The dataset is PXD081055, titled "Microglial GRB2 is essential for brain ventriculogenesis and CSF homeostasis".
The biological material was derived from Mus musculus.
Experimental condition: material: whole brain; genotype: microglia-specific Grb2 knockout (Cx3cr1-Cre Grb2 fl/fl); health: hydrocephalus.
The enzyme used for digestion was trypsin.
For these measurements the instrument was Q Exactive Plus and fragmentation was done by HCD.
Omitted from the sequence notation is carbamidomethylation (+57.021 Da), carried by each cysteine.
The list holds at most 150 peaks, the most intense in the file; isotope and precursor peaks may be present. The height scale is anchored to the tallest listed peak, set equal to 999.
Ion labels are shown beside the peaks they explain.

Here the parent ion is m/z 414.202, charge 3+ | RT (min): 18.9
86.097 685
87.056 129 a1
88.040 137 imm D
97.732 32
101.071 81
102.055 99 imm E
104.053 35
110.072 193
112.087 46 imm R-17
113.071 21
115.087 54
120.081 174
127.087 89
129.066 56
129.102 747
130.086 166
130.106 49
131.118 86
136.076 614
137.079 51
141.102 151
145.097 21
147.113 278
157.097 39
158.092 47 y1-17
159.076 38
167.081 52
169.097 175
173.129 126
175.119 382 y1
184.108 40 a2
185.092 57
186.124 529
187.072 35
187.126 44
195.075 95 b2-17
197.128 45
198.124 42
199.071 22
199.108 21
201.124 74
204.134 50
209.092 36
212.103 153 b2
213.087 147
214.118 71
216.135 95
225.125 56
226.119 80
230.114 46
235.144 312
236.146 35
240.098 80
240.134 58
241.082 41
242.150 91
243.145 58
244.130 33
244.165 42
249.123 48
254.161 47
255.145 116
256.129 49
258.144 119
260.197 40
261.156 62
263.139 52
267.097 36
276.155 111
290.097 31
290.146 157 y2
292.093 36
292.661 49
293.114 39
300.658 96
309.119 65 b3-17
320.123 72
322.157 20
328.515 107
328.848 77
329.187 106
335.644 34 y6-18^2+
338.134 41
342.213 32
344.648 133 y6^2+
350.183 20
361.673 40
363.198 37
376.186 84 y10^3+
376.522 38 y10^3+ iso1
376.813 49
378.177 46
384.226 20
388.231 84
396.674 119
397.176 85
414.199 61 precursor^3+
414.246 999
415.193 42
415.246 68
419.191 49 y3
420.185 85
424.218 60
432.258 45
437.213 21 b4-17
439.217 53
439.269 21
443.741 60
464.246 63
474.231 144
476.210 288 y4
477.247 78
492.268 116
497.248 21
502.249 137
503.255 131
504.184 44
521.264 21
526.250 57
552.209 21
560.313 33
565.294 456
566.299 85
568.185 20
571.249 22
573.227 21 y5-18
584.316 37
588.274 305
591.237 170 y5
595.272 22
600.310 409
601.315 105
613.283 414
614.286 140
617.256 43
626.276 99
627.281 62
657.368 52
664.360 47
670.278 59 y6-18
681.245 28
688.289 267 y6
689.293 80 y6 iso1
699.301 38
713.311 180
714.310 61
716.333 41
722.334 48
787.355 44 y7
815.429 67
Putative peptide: NPNKVPDGEDR [firm]
PTMs: none | Elemental formula: C50H81N17O20 | Theoretical neutral mass: 1239.5844 Da | Bond coverage: 9 of 10 | Protein's organism: Mus musculus | Order taken from the database: N3-K4